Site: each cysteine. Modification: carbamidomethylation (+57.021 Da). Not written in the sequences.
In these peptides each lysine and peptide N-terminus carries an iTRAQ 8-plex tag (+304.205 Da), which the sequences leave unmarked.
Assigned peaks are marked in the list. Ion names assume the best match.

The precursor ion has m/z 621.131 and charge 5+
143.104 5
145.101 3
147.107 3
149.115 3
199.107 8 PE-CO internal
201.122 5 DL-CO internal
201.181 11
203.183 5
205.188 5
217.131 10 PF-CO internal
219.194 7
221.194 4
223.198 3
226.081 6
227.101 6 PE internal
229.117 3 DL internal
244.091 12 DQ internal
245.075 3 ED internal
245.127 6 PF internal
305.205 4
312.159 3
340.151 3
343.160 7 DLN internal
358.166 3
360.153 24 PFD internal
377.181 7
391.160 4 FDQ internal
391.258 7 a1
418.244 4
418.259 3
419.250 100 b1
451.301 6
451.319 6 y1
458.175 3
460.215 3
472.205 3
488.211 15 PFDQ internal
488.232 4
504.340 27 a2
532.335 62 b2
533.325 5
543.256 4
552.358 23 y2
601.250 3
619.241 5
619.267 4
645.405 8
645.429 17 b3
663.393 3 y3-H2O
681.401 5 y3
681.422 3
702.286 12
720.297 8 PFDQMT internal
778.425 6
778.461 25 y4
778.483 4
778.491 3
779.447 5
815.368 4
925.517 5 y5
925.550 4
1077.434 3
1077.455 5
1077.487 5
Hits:
- NIIPFDQMTIEDLNEVFPETK (confidence 90%)
Mods: only the fixed ones
Elemental formula: C126[13C]14H221N31[15N]2O43S
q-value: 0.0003
From protein: ATP synthase subunit d, mitochondrial (ATP5PD, A0ABI8AKQ6)
Order not shown by the fragments: P4-V16

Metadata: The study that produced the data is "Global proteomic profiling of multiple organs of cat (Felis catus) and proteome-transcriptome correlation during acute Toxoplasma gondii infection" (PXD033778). The sample analysed here came from Felis catus. Recorded for this sample: time: 7 days post-infection. The digest was prepared with trypsin. The instrument used was TripleTOF 5600.